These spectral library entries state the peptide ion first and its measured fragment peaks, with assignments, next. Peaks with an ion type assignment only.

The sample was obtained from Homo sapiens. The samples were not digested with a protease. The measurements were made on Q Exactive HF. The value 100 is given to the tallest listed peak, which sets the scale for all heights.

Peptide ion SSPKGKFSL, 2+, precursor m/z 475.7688
70.066 26 imm P
84.081 13 imm K-NH3
86.097 27 imm L/I
120.081 10 imm F
132.102 4 y1
147.077 11 a2
175.072 13 b2
219.136 4 y2
226.155 12 int(PK)
551.318 7 y5
679.416 5 y6
776.467 100 y7
Estimated confidence: near certain, 98%

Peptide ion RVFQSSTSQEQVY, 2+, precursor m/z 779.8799
120.081 5 imm F
136.076 5 imm Y
182.081 11 y1
198.087 3 int(QS-H2O)
216.098 5 int(QS)
240.098 11 int(QE-H2O)
258.109 19 int(QE)
281.150 12 y2
368.156 5 int(QEQ-H2O)
386.169 6 int(QEQ)
403.243 4 b3
531.304 22 b4
566.777 2 b10-H2O++
618.335 7 b5
705.368 17 b6
806.417 35 b7
875.437 8 b8-H2O
893.448 24 b8
1021.508 54 b9
1150.550 100 b10
1278.606 80 b11
1377.680 16 b12
Estimated confidence: near certain, 99%

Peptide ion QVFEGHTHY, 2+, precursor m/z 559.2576
84.045 8 imm E-H2O
101.071 10 a1
102.055 6 imm E
110.072 49 imm H
120.081 91 imm F
136.076 27 imm Y
182.082 13 y1
195.088 4 int(GH)
200.140 78 a2
210.124 28 b2-H2O
211.108 6 b2-NH3
228.134 19 b2
239.114 15 int(HT)
249.124 9 int(FE-CO)
277.118 18 int(FE)
301.129 6 y2-H2O
319.140 45 y2
357.192 6 b3-H2O
358.177 10 b3-NH3
402.177 4 y3-H2O
420.188 26 y3
433.194 6 int(GHTH)
445.689 15 y7++
471.198 5 int(FEGH)
486.234 8 b4-H2O
557.247 9 y4
596.257 11 y5-H2O
614.269 49 y5
725.302 31 y6-H2O
743.313 40 y6
781.360 6 b7-H2O
872.367 26 y7-H2O
890.381 100 y7
918.420 28 b8-H2O
936.431 21 b8
989.449 5 y8
Estimated confidence: near certain, 99%